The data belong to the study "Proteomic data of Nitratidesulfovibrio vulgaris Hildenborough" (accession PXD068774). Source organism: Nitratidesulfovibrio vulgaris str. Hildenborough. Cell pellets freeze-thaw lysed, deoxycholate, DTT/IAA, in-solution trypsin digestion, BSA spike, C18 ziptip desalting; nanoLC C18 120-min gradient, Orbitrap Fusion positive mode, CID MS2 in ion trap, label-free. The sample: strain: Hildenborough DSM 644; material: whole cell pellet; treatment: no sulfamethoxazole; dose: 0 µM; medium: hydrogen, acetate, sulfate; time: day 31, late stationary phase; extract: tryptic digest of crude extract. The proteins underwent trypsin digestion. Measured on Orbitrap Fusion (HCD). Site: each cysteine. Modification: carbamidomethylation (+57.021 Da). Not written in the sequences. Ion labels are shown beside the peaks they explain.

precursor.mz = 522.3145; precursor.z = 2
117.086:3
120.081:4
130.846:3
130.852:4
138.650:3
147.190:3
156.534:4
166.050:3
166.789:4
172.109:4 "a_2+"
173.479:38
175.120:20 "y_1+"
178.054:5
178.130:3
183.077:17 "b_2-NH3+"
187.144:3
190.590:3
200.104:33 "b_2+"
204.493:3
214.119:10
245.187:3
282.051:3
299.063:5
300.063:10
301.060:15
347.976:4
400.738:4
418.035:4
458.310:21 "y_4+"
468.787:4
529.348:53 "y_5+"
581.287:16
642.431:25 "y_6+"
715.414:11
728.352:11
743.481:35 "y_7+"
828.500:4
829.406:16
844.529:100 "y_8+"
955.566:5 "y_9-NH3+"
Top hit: AQTTLAGLLR
Chance of being right: 99%
Formula: C45H82N14O14; Calculated monoisotopic mass: 1042.6135 Da; Error: +0.9 ppm; Matched intensity: 60%; Backbone bonds with an ion: 6 of 9; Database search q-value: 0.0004; Protein: Metallo-beta-lactamase family protein (DVU_1530, Q72BV4); Precursor neutral mass: 1042.614 Da; Stretches of unproven order: A1-Q2, G7-L9